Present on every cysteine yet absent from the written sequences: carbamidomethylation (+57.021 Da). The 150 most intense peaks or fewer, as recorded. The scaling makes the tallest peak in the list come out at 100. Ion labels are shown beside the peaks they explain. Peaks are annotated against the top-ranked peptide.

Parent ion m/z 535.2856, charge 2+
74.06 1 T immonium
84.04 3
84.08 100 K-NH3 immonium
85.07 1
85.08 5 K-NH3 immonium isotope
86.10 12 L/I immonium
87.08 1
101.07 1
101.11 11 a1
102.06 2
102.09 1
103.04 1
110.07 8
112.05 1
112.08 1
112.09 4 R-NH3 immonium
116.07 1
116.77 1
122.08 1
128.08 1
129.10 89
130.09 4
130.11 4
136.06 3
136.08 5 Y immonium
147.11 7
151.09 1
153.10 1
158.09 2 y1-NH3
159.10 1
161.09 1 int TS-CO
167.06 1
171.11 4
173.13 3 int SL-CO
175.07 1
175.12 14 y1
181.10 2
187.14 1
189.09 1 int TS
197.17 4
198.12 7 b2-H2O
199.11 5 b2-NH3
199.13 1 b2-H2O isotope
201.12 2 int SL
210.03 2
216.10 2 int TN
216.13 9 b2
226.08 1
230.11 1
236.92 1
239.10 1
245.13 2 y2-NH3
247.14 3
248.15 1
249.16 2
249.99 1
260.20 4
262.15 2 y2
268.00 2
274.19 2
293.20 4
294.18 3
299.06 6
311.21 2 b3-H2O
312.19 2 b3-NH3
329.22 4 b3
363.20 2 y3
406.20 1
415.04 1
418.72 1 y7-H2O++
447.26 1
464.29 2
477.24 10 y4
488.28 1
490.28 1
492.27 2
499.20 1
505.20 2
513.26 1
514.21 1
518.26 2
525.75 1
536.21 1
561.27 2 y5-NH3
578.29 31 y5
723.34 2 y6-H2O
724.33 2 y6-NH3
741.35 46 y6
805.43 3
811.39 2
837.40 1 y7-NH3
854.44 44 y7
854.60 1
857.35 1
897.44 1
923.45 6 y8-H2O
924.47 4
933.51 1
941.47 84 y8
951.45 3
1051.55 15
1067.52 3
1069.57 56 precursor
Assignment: KSLYTNTSR, probability 0.99
Modified residues: none; Molecular formula: C45H76N14O16; Precursor error: +0.3 ppm; Explained intensity: 68%; Bond coverage: 8 of 8; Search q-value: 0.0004; Protein: Large ribosomal subunit protein uL3 (RPL3, P14126)

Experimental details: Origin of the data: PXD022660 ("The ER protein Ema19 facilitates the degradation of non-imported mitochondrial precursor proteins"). The study's record names Chlamydomonas reinhardtii and Saccharomyces cerevisiae. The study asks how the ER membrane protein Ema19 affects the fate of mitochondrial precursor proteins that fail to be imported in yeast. Experimental condition: material: cell lysate; medium: full medium with 2% glucose; extract: GFP-Trap co-immunoprecipitation, on-bead tryptic digest. Cleavage enzyme: trypsin. MS instrument: Q Exactive HF. Multiply charged fragments may be listed at their singly charged m/z, since the data were charge-deconvoluted.